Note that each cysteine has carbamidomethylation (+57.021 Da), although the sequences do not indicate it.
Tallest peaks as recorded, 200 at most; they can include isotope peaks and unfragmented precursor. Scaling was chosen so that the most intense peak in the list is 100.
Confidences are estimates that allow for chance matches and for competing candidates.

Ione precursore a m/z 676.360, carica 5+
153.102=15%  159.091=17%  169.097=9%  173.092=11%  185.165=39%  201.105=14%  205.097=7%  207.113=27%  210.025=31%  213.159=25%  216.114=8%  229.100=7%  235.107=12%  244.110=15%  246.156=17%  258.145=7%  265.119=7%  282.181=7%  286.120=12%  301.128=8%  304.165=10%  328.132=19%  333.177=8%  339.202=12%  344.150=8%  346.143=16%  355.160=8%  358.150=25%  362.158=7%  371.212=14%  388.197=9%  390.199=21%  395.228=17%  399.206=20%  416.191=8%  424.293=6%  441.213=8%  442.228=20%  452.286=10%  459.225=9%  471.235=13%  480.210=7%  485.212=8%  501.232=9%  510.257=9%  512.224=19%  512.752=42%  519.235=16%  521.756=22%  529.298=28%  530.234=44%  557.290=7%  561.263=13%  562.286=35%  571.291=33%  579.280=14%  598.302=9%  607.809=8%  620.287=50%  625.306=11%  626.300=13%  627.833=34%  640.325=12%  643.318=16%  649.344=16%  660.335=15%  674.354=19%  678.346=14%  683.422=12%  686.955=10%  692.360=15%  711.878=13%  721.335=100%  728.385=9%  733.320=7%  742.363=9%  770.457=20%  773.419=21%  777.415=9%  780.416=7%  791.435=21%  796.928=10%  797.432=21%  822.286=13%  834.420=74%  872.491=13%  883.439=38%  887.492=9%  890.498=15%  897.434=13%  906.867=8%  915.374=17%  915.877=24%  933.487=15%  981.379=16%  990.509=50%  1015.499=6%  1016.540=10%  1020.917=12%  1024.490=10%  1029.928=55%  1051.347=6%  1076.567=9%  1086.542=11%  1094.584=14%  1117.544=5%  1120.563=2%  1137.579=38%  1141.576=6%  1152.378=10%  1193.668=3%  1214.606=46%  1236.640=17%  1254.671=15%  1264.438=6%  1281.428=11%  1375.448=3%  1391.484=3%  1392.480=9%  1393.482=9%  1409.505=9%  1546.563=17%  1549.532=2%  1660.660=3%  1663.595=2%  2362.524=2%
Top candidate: SHHPPQGTVTVLPALGLPM[Oxidation]TLPSFPEQPVGEK, highly likely
Bond coverage: 12 of 31; Taxon: Salmo salar; Residues whose order the peaks leave open: S1-H3, P4-V9, P13-A14, L15-G16, L17-L21, S23-F24, P25-Q27, P28-V29, G30-K32
Fragment matches: y2-H2O = 258.145 | int. LPA = 282.181 | int. PM[Oxidation]T-H2O = 328.132 | y3 = 333.177 | int. PALG = 339.202 | b3-H2O = 344.150 | int. PM[Oxidation]T = 346.143 | int. PEQ = 355.160 | b3 = 362.158 | y8++ = 442.228 | int. PALGL = 452.286 | int. LPM[Oxidation]T = 459.225 | b9++ = 471.235 | b10-H2O++ = 512.752 | b10++ = 521.756 | y5 = 529.298 | b11-H2O++ = 562.286 | b11++ = 571.291 | y11++ = 607.809 | b12++ = 627.833 | y6-NH3 = 640.325 | b14++ = 711.878 | b16++ = 796.928 | b10-H2O = 1024.490 | y10 = 1117.544 | b11 = 1141.576 | y11 = 1214.606 | b12-H2O = 1236.640
Probably co-isolated: IVTGTGYVVFGVITTENEK/3 at m/z 676.36, with b2 = 213.159 | y3 = 390.199 | y5 = 620.287 | b7 = 692.360 | y6 = 721.335 | b8 = 791.435 | y7 = 834.420 | b9 = 890.498 | y8 = 933.487 | y9 = 990.509 | b11 = 1094.584 | y10 = 1137.579

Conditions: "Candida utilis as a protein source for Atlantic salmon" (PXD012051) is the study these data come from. The sample originates from Salmo salar. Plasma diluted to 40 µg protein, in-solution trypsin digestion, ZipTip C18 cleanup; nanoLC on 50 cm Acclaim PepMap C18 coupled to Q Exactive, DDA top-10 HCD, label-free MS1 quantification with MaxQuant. The sample: material: blood plasma. Proteins were digested with trypsin. Spectra from Q Exactive.